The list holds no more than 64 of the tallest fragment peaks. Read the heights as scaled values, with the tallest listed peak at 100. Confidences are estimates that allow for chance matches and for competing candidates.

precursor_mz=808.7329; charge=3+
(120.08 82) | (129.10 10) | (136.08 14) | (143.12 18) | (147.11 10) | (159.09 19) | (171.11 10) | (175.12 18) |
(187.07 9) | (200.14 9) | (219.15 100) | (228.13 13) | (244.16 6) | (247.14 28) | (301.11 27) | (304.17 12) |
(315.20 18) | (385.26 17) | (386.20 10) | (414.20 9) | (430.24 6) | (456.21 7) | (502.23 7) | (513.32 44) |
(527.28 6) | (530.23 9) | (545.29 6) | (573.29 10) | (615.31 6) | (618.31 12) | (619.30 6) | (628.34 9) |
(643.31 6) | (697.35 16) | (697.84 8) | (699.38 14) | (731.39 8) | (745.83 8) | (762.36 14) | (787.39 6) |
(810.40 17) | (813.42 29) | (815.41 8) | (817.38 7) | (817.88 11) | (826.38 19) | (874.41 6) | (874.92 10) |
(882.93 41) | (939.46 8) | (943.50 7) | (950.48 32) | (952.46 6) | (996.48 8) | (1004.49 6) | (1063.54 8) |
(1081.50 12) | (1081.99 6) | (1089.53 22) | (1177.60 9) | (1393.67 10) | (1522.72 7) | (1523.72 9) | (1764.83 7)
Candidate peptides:
  FVGENILEESENLHNADQPLR, 99%
PTMs: none
Molecular formula: C104H162N30O37
Theoretical neutral mass: 2423.1717 Da
Precursor error: +2.1 ppm
Matched intensity: 69%
Bonds covered: 16 of 20
Precursor neutral mass: 2423.177 Da
Explained peaks:
120.08,immonium F
175.12,y1
187.07,int(GE)
200.14,int(NI-CO)
219.15,a2
228.13,int(NI)
247.14,b2
301.11,int(GEN)
304.17,b3
385.26,y3
414.20,int(GENI)
513.32,y4
530.23,b5-NH3
628.34,y5
643.31,b6-NH3
697.35,y12++
699.38,y6
813.42,y7
817.38,y14-H2O++
817.88,y14-NH3++
826.38,y14++
874.41,y15-NH3++
874.92,y15-NH3++ isotope
882.93,y15++
939.46,y16++
950.48,y8
996.48,y17++
1089.53,y19++
1177.60,y10
1393.67,y12
1522.72,y13
1523.72,y13 isotope
1764.83,y15

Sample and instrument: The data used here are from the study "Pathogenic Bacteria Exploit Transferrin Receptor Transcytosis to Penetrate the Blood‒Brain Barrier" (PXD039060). Sample source (organism): Homo sapiens. The sample was digested using trypsin. The mass spectrometer used was Q Exactive HF, with HCD as the fragmentation method.